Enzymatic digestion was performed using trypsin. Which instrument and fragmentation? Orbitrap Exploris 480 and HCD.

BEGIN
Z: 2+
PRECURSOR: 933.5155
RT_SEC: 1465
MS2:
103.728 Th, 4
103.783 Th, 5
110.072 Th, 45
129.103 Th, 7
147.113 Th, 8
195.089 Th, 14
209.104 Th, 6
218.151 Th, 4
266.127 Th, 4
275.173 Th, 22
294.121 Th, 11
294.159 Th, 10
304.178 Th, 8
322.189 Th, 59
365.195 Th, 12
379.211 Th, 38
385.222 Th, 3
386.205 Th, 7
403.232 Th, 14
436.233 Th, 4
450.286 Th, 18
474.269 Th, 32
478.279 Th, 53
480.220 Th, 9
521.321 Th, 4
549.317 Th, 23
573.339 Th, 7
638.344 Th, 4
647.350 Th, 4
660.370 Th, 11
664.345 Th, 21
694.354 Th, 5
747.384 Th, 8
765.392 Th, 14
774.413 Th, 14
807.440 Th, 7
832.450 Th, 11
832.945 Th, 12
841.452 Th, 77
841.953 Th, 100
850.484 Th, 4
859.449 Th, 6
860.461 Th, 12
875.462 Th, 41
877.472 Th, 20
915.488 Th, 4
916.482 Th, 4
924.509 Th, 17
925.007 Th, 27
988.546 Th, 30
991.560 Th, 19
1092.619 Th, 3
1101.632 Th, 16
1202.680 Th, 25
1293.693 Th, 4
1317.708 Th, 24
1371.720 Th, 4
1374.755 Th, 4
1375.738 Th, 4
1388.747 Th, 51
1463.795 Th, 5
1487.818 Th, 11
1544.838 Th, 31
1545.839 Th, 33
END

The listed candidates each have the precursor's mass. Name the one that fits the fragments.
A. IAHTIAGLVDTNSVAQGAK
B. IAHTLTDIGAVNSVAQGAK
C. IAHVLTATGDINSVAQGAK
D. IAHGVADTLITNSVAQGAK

Candidate D. Matched b and y ions stand at 18 for A, 16 for B, 16 for C and 29 for D.

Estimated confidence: firm
Ions assigned:
* 110.072 = H immonium
* 129.103 = y1-H2O
* 147.113 = y1
* 195.089 = HG internal
* 209.104 = AH internal
* 218.151 = y2
* 266.127 = AHG internal
* 275.173 = y3
* 294.159 = HGV internal
* 304.178 = b3-H2O
* 322.189 = b3
* 365.195 = AHGV internal
* 379.211 = b4
* 385.222 = y4-H2O
* 386.205 = y4-NH3
* 403.232 = y4
* 450.286 = a5
* 474.269 = y5
* 478.279 = b5
* 521.321 = a6
* 549.317 = b6
* 573.339 = y6
* 638.344 = b13-H2O++
* 647.350 = b13++
* 660.370 = y7
* 664.345 = b7
* 747.384 = b8-H2O
* 765.392 = b8
* 774.413 = y8
* 832.450 = y17-H2O++
* 832.945 = y17-NH3++
* 841.452 = y17++
* 841.953 = y17++ isotope
* 860.461 = b18++
* 875.462 = y9
* 924.509 = precursor-H2O++
* 925.007 = precursor-NH3++
* 988.546 = y10
* 991.560 = b10
* 1092.619 = b11
* 1101.632 = y11
* 1202.680 = y12
* 1293.693 = b13
* 1317.708 = y13
* 1371.720 = y14-NH3
* 1374.755 = b14-H2O
* 1375.738 = b14-NH3
* 1388.747 = y14
* 1463.795 = b15
* 1487.818 = y15
* 1544.838 = y16
* 1545.839 = y16 isotope